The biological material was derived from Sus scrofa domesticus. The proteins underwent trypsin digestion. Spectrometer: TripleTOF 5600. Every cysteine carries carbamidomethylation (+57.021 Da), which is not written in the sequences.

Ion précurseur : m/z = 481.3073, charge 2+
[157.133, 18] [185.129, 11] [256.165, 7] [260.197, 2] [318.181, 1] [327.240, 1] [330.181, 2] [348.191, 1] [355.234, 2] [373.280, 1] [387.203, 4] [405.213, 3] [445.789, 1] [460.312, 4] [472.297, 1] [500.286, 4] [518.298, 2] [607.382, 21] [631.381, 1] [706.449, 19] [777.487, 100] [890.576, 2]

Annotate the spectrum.
y2: 260.197
y3: 373.280
y4: 460.312
y5: 607.382
y6: 706.449
y7: 777.487
y8: 890.576
y8++: 445.789
b2: 185.129
b3: 256.165
b4: 355.234
a2: 157.133
a4: 327.240
precursor-H2O++: 472.297
internal-AVF: 318.181
internal-FSI-H2O: 330.181
internal-FSI: 348.191
internal-AVFS: 405.213

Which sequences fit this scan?
AIAVFSILK
Estimated confidence: firm, 99%
Not ruled out: nothing close

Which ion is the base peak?
What appears at m/z 777.487 is y7, namely the last 7 residues (AVFSILK), charge 1+.

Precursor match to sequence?
The calculated m/z comes out at 481.3077, for an error of -0.8 ppm.

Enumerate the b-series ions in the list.
b2, b3 and b4.